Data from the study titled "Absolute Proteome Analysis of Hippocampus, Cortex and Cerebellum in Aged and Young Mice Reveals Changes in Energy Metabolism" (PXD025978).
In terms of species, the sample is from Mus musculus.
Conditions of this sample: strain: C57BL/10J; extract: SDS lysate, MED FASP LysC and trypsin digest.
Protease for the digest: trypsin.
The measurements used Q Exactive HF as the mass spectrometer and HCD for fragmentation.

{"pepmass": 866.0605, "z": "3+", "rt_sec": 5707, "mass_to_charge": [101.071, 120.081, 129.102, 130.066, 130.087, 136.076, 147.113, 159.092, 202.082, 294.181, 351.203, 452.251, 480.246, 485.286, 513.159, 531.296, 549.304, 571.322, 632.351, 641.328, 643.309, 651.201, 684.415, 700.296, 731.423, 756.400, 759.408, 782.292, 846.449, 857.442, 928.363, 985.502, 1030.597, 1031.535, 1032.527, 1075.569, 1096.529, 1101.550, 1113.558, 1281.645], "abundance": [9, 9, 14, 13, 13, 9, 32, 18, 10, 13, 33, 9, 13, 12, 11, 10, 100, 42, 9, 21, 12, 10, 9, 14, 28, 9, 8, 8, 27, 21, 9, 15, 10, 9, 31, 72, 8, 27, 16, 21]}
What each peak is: y1 +K 147.11, y4 +FGE 480.25, y5 +Y 643.31, y6 +L 756.40, y7 +T 857.44, y8 +Q 985.50, y9 +Q 1113.56, y11 +PA 1281.65, y11++ 641.33, b4 513.16, b8 928.36, y1-H2O 129.10, y1-NH3 130.09, y9-NH3 1096.53, b7-H2O 782.29, immonium Q 101.07, immonium F 120.08, immonium Y 136.08, immonium W 159.09
Interpretation: DH[Oxidation]EDSSLQWSNPAQQTLYFGEK - 0.35